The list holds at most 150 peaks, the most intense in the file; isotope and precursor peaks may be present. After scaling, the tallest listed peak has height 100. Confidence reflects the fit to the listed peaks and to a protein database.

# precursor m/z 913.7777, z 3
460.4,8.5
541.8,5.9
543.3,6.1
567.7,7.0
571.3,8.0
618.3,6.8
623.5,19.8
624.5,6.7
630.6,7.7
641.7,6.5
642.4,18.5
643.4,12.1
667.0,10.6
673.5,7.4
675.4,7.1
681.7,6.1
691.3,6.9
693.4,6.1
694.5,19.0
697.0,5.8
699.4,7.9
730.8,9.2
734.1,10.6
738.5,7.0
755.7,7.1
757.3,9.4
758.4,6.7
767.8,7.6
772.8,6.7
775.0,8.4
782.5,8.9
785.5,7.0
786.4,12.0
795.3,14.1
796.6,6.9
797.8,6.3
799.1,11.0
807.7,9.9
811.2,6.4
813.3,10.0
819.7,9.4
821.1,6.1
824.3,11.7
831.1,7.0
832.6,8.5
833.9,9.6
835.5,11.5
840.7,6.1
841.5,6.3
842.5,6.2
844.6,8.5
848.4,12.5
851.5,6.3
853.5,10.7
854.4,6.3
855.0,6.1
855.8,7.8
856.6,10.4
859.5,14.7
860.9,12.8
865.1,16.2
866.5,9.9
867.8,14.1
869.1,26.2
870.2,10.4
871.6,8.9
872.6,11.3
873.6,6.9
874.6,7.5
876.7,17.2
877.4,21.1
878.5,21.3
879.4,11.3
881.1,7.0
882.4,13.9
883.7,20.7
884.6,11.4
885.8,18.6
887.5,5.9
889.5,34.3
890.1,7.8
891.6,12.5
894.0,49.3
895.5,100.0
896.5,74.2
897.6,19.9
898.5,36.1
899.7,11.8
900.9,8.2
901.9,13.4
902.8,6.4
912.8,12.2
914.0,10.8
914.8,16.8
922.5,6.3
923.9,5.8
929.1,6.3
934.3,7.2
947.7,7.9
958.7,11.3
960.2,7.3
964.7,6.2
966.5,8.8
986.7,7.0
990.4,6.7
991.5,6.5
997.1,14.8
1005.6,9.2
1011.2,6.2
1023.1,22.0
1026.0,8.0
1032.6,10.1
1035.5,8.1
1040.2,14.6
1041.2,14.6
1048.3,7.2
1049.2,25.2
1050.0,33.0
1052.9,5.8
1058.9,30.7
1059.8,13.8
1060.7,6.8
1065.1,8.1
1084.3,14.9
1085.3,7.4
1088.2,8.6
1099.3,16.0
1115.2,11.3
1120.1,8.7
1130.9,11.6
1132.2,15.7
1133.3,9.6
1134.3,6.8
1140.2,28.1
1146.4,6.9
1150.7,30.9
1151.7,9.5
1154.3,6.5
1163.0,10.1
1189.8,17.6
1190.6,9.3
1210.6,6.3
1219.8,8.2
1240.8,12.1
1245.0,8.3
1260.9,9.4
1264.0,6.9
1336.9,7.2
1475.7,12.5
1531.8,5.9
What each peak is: 460.4 -> y4; 623.5 -> y5; 694.5 -> y6; 807.7 -> y7; 922.5 -> y8; 1150.7 -> y10; 1099.3 -> y21^2+; 543.3 -> b4; 642.4 -> b5; 699.4 -> b6; 786.4 -> b7; 1058.9 -> b20^2+; 1240.8 -> b23^2+; 1050.0 -> y20^2+ or b20-H2O^2+; 624.5 -> y5 isotope; 1151.7 -> y10 isotope
Possible identities: {"NWNQVGSSNSN(+0.98)ATDIDLDLAYVTLK": "very weak, 35%", "NWNQVGSSN(+0.98)SNATDIDLDLAYVTLK": "very weak, 35%", "NWNQVGSSNSNATDIDLDLAYVTLK with an M+1 precursor": "very weak, 15%"}
Observed mass: 2738.311 Da

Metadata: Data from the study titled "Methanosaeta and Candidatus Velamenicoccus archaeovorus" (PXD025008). Recorded for this sample: run type: fraction series; organism: Methanosaeta and Candidatus Velamenicoccus archaeovorus (enrichment culture); material: cells; medium: methanogenic medium with limonene as carbon source; extract: 10 000 S pellet (10kS cells); fraction: gel slice 02. Digest: trypsin. Fragmentation by CID; spectra measured on LTQ Orbitrap Velos. Fragment m/z values are accurate only to about 0.5.